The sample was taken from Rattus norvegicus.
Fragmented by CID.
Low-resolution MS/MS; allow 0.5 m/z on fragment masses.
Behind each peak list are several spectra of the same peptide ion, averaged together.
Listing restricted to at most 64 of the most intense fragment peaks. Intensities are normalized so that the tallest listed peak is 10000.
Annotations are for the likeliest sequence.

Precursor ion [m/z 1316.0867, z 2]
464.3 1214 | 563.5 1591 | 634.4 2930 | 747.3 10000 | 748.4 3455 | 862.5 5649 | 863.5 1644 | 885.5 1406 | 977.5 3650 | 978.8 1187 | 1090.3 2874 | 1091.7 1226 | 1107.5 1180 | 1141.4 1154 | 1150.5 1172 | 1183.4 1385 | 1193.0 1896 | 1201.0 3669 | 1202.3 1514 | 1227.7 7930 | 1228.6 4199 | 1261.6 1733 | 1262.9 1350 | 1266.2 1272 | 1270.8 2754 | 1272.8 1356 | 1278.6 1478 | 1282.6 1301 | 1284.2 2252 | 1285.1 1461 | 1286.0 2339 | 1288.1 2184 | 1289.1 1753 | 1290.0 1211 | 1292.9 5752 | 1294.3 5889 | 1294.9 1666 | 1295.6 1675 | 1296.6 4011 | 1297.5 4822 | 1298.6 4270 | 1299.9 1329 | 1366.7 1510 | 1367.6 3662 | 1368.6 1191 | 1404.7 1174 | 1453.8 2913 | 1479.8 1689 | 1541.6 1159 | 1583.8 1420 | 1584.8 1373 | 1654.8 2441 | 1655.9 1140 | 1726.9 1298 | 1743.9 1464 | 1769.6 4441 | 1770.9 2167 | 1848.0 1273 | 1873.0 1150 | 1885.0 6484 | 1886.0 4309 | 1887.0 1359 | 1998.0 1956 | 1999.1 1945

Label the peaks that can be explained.
464.3 y3 +EC(+57.02)R; 563.5 y4 +V; 634.4 y5 +A; 747.3 y6 +L; 862.5 y7 +D; 977.5 y8 +D; 1227.7 y10 +HL; 1583.8 y13 +LQD; 1743.9 y14 +C(+57.02); 1873.0 y15 +E; 1150.5 y19++; 1201.0 y20++ +T; 1404.7 b12; 1541.6 b13 +H; 1654.8 b14 +L; 1769.6 b15 +D; 885.5 b15++; 1885.0 b16 +D; 1998.0 b17 +L; 1726.9 y14-NH3; 1261.6 a11; 748.4 y6 13C; 863.5 y7 13C; 1228.6 y10 13C; 1584.8 y13 13C; 1655.9 b14 13C; 1886.0 b16 13C; 1999.1 b17 13C

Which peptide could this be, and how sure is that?
TETGQELEC(+57.02)LQDHLDDLAVEC(+57.02)R
Certainty: secure

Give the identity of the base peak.
m/z 747.3: y6, the last 6 residues (LAVECR), charge 1+.

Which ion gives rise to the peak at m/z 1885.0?
The ion observed at m/z 1885.0 is b16. It represents the first 16 residues (TETGQELECLQDHLDD), charge 1+.

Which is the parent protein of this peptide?
Golgi apparatus protein 1 (Glg1, Q62638), residues 643 to 664.